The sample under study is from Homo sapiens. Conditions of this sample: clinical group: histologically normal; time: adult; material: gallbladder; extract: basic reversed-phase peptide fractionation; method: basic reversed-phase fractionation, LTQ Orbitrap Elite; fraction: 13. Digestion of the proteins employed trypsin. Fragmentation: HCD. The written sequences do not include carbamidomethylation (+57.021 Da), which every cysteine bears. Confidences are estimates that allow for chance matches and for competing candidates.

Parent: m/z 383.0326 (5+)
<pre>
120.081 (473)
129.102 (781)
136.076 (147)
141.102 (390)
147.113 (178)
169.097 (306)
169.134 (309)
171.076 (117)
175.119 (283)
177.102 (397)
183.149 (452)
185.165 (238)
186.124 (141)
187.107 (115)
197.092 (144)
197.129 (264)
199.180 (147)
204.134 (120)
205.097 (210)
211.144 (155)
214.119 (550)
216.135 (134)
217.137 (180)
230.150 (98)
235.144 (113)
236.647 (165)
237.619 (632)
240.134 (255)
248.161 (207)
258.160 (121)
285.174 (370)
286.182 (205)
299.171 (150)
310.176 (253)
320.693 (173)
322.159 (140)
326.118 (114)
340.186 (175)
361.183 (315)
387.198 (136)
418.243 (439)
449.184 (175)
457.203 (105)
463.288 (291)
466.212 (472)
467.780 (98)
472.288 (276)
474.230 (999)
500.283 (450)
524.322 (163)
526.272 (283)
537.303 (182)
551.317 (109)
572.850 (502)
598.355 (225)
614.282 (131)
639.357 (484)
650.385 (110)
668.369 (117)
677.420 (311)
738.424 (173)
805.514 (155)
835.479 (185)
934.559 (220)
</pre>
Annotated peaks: 147.11: y1 +K; 248.16: y2 +T; 463.29: y4 +SK; 677.42: y6 +TI; 805.51: y7 +K; 934.56: y8 +E; 467.78: y8++; 524.32: y9++ +I; 572.85: y10++ +P; 187.11: b2 +VS; 129.10: y1-H2O; 230.15: y2-H2O; 169.10: b2-H2O
Plausible peptides: {"VSNKGLPAPIEKTISKTK": "very high, 99%"}
Formula: C85H151N23O26
Calculated mass: 1910.1201 Da
Matched intensity: 21%
Protein match: Immunoglobulin heavy constant gamma 2 (IGHG2, P01859)
Taxon: Homo sapiens
Measured neutral mass: 1910.127 Da
Residues the ladder does not order: V1-S2, N3-A8, T13-I14, S15-K16